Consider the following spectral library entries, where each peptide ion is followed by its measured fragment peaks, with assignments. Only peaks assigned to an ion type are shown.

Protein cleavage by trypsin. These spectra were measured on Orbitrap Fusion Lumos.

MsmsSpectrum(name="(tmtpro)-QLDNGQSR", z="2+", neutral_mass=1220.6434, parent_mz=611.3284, peak_list={
    175.118: (10, "y1+"),
    245.124: (6, "y2-NH3+"),
    300.130: (3, "NGQ internal"),
    305.214: (6, "whole tag"),
    405.278: (4, "a1+"),
    433.273: (22, "b1+"),
    447.230: (7, "y4+"),
    543.263: (3, "y5-H2O+"),
    544.247: (12, "y5-NH3+"),
    546.356: (10, "b2+"),
    561.273: (100, "y5+"),
    602.321: (10, "precursor-H2O++"),
    602.816: (14, "precursor-NH3++"),
    659.274: (3, "y6-NH3+"),
    661.384: (33, "b3+"),
    676.300: (7, "y6+"),
    772.352: (3, "y7-NH3+"),
    775.422: (5, "b4+"),
    789.383: (12, "y7+"),
    832.448: (8, "b5+"),
    960.508: (7, "b6+")
})
Reliability: very high

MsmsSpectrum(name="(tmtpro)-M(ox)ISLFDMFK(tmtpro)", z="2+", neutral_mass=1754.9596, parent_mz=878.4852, peak_list={
    305.214: (21, "whole tag"),
    451.319: (63, "y1+"),
    452.251: (14, "b1+"),
    501.336: (11, "b2-CH4SO+"),
    537.340: (4, "a2+"),
    580.381: (23, "y2-H2O+"),
    588.365: (10, "b3-CH4SO+"),
    598.388: (13, "y2+"),
    652.365: (4, "b3+"),
    701.451: (11, "b4-CH4SO+"),
    729.428: (25, "y3+"),
    765.447: (6, "b4+"),
    844.465: (13, "y4+"),
    846.486: (100, "precursor-CH4SO++"),
    848.523: (9, "b5-CH4SO+"),
    963.541: (26, "b6-CH4SO+"),
    991.526: (15, "y5+"),
    1027.542: (4, "b6+"),
    1094.588: (6, "b7-CH4SO+"),
    1104.605: (8, "y6+"),
    1191.637: (16, "y7+"),
    1241.654: (7, "b8-CH4SO+"),
    1304.728: (7, "y8+")
})
Reliability: very high